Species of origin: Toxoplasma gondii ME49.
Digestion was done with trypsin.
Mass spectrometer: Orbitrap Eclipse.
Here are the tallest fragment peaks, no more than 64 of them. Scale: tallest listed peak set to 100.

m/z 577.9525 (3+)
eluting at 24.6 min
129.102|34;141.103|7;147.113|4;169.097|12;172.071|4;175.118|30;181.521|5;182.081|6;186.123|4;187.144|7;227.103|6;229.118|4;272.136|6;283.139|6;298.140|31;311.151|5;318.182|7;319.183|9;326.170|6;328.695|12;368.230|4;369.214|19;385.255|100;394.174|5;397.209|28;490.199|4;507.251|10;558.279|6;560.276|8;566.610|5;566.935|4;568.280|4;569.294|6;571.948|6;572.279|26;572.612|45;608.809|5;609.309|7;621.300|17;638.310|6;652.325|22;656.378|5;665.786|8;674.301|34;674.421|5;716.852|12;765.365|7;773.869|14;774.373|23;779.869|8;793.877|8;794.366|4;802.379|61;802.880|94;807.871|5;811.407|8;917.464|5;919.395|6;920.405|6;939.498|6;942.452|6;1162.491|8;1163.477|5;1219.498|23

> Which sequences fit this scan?
KGNESTGVMGDRDPLR (very high)

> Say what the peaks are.
| m/z | ion |
|---|---|
| 175.118 | y_1 |
| 385.255 | y_3 |
| 656.378 | y_5 |
| 328.695 | y_5++ |
| 558.279 | y_10++ |
| 608.809 | y_11++ |
| 652.325 | y_12++ |
| 716.852 | y_13++ |
| 773.869 | y_14++ |
| 802.379 | y_15++ |
| 186.123 | b_2 |
| 674.301 | b_7 |
| 368.230 | y_3-NH3 |
| 811.407 | y_7-NH3 |
| 942.452 | y_8-NH3 |
| 765.365 | y_14-NH3++ |
| 793.877 | y_15-NH3++ |
| 169.097 | b_2-NH3 |
| 283.139 | b_3-NH3 |
| 665.786 | b_13-NH3++ |
| 571.948 | parent-H2O+++ |
| 572.279 | parent-NH3+++ |
| 172.071 | int(GN) |
| 272.136 | int(DR) |
| 326.170 | int(DPL) |
| 572.612 | parent-NH3+++ M+1 |
| 609.309 | y_11++ M+1 |
| 774.373 | y_14++ M+1 |
| 802.880 | y_15++ M+1 |